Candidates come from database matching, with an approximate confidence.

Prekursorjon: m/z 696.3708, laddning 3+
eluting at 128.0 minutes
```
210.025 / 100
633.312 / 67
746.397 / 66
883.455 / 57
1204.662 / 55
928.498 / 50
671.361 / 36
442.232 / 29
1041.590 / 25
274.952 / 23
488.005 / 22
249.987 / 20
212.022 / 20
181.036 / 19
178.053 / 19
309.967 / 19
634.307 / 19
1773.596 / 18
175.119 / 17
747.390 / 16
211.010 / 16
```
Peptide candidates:
1. RLVLC[Carbamidomethyl]TGQLYHILNAC[Carbamidomethyl]R [very likely, 90%]
Monoisotopic mass: 2086.0928 Da; Precursor mass error: -1.1 ppm; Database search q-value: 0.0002; Stretches of unproven order: R1-Q8, L13-C16
Matched peaks: 175.119 y1, 442.232 y7(2+), 633.312 y5, 671.361 b11(2+), 746.397 y6, 883.455 y7, 928.498 b8, 1041.590 b9, 1204.662 b10

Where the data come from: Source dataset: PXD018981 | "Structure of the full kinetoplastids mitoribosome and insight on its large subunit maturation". The study's record names Leishmania tarentolae and Trypanosoma cruzi cruzi. The protease here was trypsin. MS/MS acquired on Q Exactive.